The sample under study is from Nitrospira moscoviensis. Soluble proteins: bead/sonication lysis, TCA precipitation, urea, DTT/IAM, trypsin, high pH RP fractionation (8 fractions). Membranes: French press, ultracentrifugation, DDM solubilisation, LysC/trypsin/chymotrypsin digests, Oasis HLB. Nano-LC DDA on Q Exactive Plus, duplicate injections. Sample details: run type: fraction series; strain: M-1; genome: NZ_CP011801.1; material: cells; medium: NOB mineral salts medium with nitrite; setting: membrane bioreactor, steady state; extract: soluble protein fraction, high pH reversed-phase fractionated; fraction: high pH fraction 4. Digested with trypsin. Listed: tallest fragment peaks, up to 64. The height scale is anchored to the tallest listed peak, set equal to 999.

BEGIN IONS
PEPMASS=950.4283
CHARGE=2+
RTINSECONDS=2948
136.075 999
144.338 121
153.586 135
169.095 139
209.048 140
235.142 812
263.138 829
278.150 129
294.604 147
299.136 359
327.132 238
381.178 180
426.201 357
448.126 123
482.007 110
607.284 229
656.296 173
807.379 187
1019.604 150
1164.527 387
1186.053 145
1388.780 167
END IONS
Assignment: YVYYFGDGKAEGASNMK
Certainty: 90%
Mods: none
Formula: C86H122N20O27S
Mass error: -4.7 ppm
Protein match: Pyruvate, phosphate dikinase (ppdK, A0A0K2GF53)
Residues whose order the peaks leave open: Y1-V2, F5-A10, G12-N15, M16-K17
Fragment matches: y_2 +MK = 278.150, y_6 = 607.284, y_13²⁺ = 656.296, b_2 +YV = 263.138, b_3 +Y = 426.201, b_10 = 1164.527, a_2 = 235.142, YY-CO internal = 299.136, YY internal = 327.132, immonium Y = 136.075